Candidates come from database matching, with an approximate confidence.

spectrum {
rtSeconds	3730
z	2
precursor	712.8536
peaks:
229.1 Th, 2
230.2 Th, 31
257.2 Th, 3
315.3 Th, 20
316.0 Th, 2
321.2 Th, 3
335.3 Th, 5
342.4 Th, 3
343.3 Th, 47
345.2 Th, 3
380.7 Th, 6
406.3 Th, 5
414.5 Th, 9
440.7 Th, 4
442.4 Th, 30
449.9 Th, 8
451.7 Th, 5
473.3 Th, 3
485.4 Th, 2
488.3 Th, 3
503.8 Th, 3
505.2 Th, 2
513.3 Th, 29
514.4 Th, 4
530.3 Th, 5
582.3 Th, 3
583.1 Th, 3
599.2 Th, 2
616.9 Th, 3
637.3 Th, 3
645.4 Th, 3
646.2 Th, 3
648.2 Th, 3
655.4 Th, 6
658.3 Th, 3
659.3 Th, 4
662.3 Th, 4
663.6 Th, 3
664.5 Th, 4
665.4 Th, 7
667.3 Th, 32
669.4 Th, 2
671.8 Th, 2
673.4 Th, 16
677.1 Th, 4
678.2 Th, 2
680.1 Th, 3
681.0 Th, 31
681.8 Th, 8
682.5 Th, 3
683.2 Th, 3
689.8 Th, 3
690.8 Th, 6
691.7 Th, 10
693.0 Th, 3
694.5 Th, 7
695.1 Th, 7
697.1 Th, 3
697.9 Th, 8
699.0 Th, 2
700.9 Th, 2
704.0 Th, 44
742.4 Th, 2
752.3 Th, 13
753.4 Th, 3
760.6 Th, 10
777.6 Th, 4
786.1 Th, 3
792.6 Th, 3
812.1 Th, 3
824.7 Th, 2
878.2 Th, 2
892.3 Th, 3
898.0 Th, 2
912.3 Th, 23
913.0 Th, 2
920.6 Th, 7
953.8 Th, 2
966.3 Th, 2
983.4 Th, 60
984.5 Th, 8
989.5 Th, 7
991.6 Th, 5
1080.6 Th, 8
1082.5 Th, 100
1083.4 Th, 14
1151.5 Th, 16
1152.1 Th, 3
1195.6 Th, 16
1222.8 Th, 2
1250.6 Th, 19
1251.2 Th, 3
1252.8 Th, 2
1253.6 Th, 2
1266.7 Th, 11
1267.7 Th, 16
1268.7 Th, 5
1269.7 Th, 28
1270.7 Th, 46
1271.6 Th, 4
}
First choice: (tmt)-IVAC(cam)SC(cam)C(cam)AVR, 99%
Molecular formula: C54[13C]4H102N17[15N]O17S3
Calculated mass: 1423.6937 Da
Bonds covered: 9 of 9
Protein's organism: Paratrimastix pyriformis
Precursor neutral mass: 1423.693 Da
Stretches of unproven order: none
Annotated peaks:
* 315.3 = a1
* 343.3 = b1
* 345.2 = y3
* 442.4 = b2
* 485.4 = a3
* 488.3 = y4-NH3
* 505.2 = y4
* 513.3 = b3
* 514.4 = b3 M+1
* 645.4 = a4
* 648.2 = y5-NH3
* 655.4 = b4-H2O
* 665.4 = y5
* 673.4 = b4
* 704.0 = p-H2O^2
* 742.4 = b5-H2O
* 752.3 = y6
* 753.4 = y6 M+1
* 760.6 = b5
* 912.3 = y7
* 920.6 = b6
* 983.4 = y8
* 984.5 = y8 M+1
* 1080.6 = b7
* 1082.5 = y9
* 1083.4 = y9 M+1
* 1151.5 = b8
* 1250.6 = b9

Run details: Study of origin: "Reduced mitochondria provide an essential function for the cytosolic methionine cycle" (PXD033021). Taxonomy: Paratrimastix pyriformis. The study maps the subcellular proteome of the free-living anaerobic flagellate Paratrimastix pyriformis, which has reduced mitochondria, using LOPIT. Differential centrifugation fractions were TMT-labelled, pooled into one multiplex and split into high-pH reversed-phase fractions, to assign proteins to organelles including those of one-carbon folate metabolism. Recorded for this sample: material: cells; tmt channels: differential centrifugation subcellular fractions (LOPIT). Cleaved with trypsin. Fragment spectra were generated by CID and measured on Orbitrap Fusion. The fragment scans are low resolution (about ±0.5 m/z).